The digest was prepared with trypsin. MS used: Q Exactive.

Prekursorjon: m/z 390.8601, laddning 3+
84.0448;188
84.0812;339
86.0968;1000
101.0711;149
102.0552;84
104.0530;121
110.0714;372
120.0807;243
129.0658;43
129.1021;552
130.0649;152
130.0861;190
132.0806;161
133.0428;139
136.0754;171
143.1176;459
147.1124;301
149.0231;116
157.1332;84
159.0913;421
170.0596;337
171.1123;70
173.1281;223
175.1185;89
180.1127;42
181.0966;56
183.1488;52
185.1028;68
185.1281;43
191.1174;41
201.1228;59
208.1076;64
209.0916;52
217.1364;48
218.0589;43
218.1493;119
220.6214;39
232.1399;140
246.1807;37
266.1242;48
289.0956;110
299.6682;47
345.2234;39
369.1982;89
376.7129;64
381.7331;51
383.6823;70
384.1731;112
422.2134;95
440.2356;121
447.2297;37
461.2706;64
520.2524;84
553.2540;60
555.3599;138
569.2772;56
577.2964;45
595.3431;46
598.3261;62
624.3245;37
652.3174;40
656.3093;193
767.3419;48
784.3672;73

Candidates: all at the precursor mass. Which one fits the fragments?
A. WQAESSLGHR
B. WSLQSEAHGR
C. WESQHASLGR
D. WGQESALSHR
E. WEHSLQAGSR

Option B.

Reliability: almost certain, 99%
Interpreted peaks: 175.1185 y_1, 232.1399 y_2, 369.1982 y_3, 185.1028 y_3^2, 440.2356 y_4, 220.6214 y_4^2, 569.2772 y_5, 656.3093 y_6, 784.3672 y_7, 767.3419 y_7-NH3, 383.6823 y_7-H2O^2, 384.1731 y_7-NH3^2, 266.1242 internal AHG, 84.0448 imm E-H2O, 86.0968 imm L/I, 101.0711 imm Q, 102.0552 imm E, 110.0714 imm H, 159.0913 imm W